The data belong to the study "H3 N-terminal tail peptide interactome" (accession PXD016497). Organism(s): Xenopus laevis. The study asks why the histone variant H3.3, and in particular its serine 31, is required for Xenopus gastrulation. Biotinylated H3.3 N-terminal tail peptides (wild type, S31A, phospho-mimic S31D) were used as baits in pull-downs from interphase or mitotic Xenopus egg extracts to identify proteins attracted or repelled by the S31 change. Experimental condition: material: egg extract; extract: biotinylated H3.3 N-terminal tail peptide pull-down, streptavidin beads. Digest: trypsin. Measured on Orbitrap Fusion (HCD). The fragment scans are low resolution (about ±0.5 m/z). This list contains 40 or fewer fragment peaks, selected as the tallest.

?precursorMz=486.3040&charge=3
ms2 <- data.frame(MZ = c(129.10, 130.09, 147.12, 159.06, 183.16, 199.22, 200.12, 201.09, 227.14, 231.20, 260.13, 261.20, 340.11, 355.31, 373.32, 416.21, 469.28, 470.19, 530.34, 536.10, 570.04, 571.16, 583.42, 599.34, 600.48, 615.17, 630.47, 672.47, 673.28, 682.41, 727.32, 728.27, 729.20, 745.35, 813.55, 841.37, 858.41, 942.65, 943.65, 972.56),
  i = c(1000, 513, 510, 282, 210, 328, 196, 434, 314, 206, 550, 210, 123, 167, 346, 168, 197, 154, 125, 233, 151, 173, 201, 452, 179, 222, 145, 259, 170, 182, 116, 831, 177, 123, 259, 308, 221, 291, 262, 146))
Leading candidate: IDSAKETLILLLK
Probability: 0.99
Mods: none; Chemical formula: C67H121N15O20; Theoretical neutral mass: 1455.8912 Da; Share of listed intensity explained: 50%; Protein: MGC83495 protein (vwa5a.2.L, Q6IND5); Residues: 305-317
Interpreted peaks: 129.10 (y1-H2O); 147.12 (y1); 201.09 (a2); 260.13 (y2); 355.31 (y3-H2O); 373.32 (y3 or b7^2); 469.28 (y4-NH3); 536.10 (y9^2); 571.16 (y10^2); 599.34 (y5 or b11^2); 615.17 (y11^2); 672.47 (y12^2); 727.32 (b7-H2O); 745.35 (b7); 813.55 (y7); 858.41 (b8); 942.65 (y8)